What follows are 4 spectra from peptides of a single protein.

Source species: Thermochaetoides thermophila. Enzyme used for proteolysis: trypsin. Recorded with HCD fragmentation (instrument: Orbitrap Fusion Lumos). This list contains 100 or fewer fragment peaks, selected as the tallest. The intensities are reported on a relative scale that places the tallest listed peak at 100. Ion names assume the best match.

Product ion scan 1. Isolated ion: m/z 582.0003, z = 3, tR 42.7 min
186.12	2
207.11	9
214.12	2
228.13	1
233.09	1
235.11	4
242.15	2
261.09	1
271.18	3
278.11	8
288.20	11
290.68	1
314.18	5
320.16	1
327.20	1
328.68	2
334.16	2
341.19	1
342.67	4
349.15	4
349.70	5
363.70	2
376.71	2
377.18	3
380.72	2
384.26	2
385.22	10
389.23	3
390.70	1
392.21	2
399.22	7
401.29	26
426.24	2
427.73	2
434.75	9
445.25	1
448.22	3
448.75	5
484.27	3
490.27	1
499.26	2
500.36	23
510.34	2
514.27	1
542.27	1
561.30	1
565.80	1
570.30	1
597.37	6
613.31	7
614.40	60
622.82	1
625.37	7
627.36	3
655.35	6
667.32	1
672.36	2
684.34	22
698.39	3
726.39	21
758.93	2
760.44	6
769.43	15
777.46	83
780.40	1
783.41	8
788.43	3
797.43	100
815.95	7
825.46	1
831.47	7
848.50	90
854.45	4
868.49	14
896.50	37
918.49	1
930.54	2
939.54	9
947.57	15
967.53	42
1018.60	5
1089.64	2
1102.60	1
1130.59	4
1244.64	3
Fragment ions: 288.20 y2 | 401.29 y3 | 500.36 y4 | 614.40 y5 | 777.46 y6 | 389.23 y6^2 | 848.50 y7 | 947.57 y8 | 1018.60 y9 | 1089.64 y10 | 758.93 y14^2 | 815.95 y15^2 | 228.13 b2 | 499.26 b4 | 655.35 b6 | 726.39 b7 | 363.70 b7^2 | 797.43 b8 | 399.22 b8^2 | 896.50 b9 | 448.75 b9^2 | 967.53 b10 | 484.27 b10^2 | 1130.59 b11 | 565.80 b11^2 | 1244.64 b12 | 622.82 b12^2 | 672.36 b13^2 | 271.18 y2-17 | 384.26 y3-17 | 597.37 y5-17 | 760.44 y6-17 | 380.72 y6-17^2 | 831.47 y7-17 | 930.54 y8-17 | 780.40 b8-17 | 390.70 b8-17^2 | 627.36 a6 | 698.39 a7 | 769.43 a8 | 868.49 a9 | 939.54 a10 | 1102.60 a11 | 186.12 int NV-28 | 207.11 int AY-28 | 214.12 int NV | 235.11 int AY | 242.15 int VAA | 278.11 int YN | 327.20 int NVL | 349.15 int AYN | 377.18 int YNV | 448.22 int VAYN | 490.27 int YNVL
Best hit: INDRGVAAVAYNVLLR
Confidence in the match: high
Lower-ranked matches: -

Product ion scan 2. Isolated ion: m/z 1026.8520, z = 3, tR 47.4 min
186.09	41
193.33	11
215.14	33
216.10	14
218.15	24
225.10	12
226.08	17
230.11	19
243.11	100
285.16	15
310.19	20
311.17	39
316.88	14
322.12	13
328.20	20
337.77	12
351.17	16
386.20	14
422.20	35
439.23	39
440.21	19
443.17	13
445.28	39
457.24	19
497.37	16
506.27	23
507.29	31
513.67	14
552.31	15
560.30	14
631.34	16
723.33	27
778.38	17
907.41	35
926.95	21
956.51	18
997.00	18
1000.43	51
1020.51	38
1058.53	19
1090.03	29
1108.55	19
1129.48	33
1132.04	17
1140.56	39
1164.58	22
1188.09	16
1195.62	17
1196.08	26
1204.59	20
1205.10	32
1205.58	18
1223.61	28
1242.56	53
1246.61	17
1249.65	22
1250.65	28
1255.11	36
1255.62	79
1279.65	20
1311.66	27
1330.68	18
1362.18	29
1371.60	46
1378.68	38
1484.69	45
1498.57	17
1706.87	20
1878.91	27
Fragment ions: 218.15 y2 | 445.28 y4 | 560.30 y5 | 631.34 y6 | 778.38 y7 | 907.41 y8 | 1020.51 y9 | 1249.65 y11 | 1378.68 y12 | 1706.87 y15 | 997.00 y18^2 | 1090.03 y19^2 | 1140.56 y20^2 | 1204.59 y21^2 | 1255.11 y22^2 | 1311.66 y23^2 | 1362.18 y24^2 | 186.09 b2 | 243.11 b3 | 457.24 b5 | 956.51 y9-64 | 1108.55 y20-64^2 | 1132.04 y20-17^2 | 1196.08 y21-17^2 | 1246.61 y22-17^2 | 1279.65 y23-64^2 | 225.10 b3-18 | 226.08 b3-17 | 439.23 b5-18 | 440.21 b5-17 | 552.31 b6-18 | 215.14 int LT | 216.10 int NT | 230.11 int TQ | 285.16 int NGL | 386.20 int NGLT | 1205.10 y21^2 isotope | 1250.65 y11 isotope | 1255.62 y22^2 isotope
Best hit: ANGLTLTQTWNTANTLETKIEM[+15.9949]ADNLAK
Confidence in the match: high
Lower-ranked matches: -

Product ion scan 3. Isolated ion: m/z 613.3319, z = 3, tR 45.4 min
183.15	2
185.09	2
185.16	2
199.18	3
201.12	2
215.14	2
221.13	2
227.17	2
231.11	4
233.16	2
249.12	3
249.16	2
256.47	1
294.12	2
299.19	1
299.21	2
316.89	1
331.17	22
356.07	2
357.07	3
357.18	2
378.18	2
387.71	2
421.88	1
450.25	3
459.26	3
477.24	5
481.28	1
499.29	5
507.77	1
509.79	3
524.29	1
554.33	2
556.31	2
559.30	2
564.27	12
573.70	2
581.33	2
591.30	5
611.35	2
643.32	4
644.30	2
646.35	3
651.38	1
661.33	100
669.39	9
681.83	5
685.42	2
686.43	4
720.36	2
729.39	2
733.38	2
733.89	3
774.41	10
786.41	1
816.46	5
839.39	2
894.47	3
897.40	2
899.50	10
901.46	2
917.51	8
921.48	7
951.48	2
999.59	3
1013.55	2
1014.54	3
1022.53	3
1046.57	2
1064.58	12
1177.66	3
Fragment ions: 477.24 y4 | 564.27 y5 | 661.33 y6 | 331.17 y6^2 | 774.41 y7 | 387.71 y7^2 | 921.48 y8 | 1022.53 y9 | 299.21 b3 | 499.29 b5 | 556.31 b6 | 669.39 b7 | 816.46 b8 | 917.51 b9 | 459.26 b9^2 | 1064.58 b10 | 1177.66 b11 | 643.32 y6-18 | 644.30 y6-17 | 481.28 b5-18 | 651.38 b7-18 | 899.50 b9-18 | 450.25 b9-18^2 | 1046.57 b10-18 | 185.09 int PS | 221.13 int FT-28 | 231.11 int FT-18 | 249.12 int FT
Best hit: GLKAEGIFTFLPSSQSR
Confidence in the match: high
Lower-ranked matches: -

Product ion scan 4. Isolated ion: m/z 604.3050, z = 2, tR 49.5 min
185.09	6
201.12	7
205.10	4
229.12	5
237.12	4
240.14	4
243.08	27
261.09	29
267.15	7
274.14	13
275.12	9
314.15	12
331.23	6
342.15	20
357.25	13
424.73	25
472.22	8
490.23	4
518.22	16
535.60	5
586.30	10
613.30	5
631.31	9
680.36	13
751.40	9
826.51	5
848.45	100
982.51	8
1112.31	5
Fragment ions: 331.23 y3 | 267.15 y5^2 | 680.36 y6 | 751.40 y7 | 848.45 y8 | 424.73 y8^2 | 261.09 b2 | 201.12 y2-17 | 243.08 b2-18 | 342.15 b3-18 | 229.12 int DI | 518.22 int PAFSD | 631.31 int PAFSDI
Best hit: [+42.0106]-MSVPAFSDIAK
Confidence in the match: high
Lower-ranked matches: -

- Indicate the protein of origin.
  Mitochondrial outer membrane protein porin (CTHT_0063120, G0SEB1, Chaetomium thermophilum).

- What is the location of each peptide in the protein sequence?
  MSVPAFSDIAK (1-11), ANGLTLTQTWNTANTLETKIEMADNLAK (65-92), GLKAEGIFTFLPSSQSR (93-109), INDRGVAAVAYNVLLR (237-252).

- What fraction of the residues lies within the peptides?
  25% (72 of 283 residues).